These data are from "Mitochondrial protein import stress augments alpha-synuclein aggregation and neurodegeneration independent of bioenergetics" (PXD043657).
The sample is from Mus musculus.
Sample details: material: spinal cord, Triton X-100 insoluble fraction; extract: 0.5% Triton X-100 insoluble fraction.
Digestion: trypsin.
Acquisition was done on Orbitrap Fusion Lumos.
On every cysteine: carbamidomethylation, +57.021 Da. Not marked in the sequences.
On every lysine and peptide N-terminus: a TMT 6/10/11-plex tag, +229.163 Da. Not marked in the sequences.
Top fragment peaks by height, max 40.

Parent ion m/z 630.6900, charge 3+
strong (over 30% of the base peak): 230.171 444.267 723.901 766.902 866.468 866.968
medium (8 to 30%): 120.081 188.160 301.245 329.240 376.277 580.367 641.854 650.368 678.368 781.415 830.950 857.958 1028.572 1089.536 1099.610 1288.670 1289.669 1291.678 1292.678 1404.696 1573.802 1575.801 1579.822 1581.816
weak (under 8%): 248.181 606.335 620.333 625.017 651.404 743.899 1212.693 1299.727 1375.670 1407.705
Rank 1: unknown